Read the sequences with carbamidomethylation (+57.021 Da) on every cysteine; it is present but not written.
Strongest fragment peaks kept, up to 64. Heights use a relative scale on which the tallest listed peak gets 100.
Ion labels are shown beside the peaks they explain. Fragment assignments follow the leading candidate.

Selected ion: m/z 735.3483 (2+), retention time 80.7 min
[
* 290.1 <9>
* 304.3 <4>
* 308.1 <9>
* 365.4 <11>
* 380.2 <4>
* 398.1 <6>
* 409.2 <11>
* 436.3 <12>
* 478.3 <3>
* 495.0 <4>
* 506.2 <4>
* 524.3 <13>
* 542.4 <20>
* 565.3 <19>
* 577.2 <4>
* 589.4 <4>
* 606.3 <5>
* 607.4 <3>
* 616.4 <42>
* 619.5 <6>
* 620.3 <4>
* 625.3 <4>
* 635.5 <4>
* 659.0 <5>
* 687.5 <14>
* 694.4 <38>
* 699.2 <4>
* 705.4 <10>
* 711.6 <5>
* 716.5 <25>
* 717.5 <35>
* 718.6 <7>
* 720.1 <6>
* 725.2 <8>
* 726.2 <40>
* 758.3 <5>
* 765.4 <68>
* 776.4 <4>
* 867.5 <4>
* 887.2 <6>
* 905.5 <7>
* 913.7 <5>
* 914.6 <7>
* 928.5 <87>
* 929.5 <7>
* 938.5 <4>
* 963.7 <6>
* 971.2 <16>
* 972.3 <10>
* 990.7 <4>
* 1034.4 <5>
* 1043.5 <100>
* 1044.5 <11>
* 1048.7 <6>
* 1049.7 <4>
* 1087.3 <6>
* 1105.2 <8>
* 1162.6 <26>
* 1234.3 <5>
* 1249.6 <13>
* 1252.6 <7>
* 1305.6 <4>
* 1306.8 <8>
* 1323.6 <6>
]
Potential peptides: no reliable match
Precursor neutral mass: 1468.682 Da

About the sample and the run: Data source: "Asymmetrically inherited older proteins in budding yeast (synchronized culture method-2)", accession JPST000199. The biological source of the sample is Saccharomyces cerevisiae. The sample: run type: fraction series; material: daughter cells; time: one synchronized cell cycle from virgin G1 cells; fraction: 3. Cleavage enzyme: trypsin. The peptides were measured on LTQ Orbitrap. Low-resolution MS/MS; allow 0.5 m/z on fragment masses.